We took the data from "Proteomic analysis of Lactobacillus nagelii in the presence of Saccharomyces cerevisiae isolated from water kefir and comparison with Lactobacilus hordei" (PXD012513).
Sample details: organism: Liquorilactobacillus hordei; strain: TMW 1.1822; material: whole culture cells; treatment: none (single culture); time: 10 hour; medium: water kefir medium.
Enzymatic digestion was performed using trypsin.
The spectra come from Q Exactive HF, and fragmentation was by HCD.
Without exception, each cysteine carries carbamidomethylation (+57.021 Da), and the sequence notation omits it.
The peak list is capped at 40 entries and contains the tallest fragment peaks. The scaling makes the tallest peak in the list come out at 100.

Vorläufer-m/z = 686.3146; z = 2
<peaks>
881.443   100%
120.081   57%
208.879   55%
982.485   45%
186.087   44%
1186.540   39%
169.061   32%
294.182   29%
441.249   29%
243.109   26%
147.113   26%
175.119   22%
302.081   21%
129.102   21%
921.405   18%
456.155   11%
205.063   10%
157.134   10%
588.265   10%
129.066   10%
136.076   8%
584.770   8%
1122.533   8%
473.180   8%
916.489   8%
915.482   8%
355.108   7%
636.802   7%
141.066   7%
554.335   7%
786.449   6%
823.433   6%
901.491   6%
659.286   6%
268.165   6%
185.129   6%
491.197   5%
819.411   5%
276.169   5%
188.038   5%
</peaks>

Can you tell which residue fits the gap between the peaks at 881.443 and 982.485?
The match is threonine (T): gap 101.042, residue mass 101.048.

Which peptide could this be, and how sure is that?
1. GQGM[Oxidation]TPDDIFFK | 0.99

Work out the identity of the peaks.
Imm-F 120.08, y1-18 129.10, y1 147.11, b2-17 169.06, b2 186.09, GM[Oxidation] internal 205.06, b3 243.11, y2-18 276.17, y2 294.18, y3 441.25, b5-18 473.18, b5 491.20, y4 554.34, y10-18^2 584.77, PDDIF internal 588.27, y7 881.44, y8 982.49, y10 1186.54

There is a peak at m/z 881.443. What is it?
The annotation at m/z 881.443 is y7, which stands for the last 7 residues (PDDIFFK), charge 1+.

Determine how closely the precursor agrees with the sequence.
Calculated m/z: 686.3161; error: -2.2 ppm.

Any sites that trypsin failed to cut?
No missed cleavages.